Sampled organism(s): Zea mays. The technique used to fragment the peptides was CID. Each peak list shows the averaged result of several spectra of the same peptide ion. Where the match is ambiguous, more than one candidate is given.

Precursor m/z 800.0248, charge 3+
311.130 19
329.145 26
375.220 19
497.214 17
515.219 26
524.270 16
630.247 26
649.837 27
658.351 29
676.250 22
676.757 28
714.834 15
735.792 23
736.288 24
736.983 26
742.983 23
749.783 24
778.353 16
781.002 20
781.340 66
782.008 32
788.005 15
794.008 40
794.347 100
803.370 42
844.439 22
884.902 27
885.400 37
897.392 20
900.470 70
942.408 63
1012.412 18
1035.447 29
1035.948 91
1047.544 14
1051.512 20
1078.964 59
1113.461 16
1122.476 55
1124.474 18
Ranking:
1) GPSSWDYFC[Carbamidomethyl]HNFPEWILDK [0.99]
Formula: C113H148N26O31S | Stretches of unproven order: F8-C9, H10-N11, P13-I16, L17-K19
Annotation:
* 311.130 = b4-H2O+
* 329.145 = b4+
* 375.220 = y3+
* 497.214 = b5-H2O+
* 515.219 = b5+
* 524.270 = y8++
* 630.247 = b6+
* 649.837 = y10++
* 676.250 = b11++
* 676.757 = b11++ isotope
* 736.288 = internal PSSWDY
* 749.783 = b12++
* 781.002 = y18+++
* 794.008 = precursor-H2O+++
* 794.347 = precursor-NH3+++
* 803.370 = y12++
* 884.902 = y13++
* 885.400 = y13++ isotope
* 900.470 = y7+
* 942.408 = y14++
* 1012.412 = b16++
* 1035.447 = y15++
* 1047.544 = y8+
* 1078.964 = y16++
* 1113.461 = y17-H2O++
* 1122.476 = y17++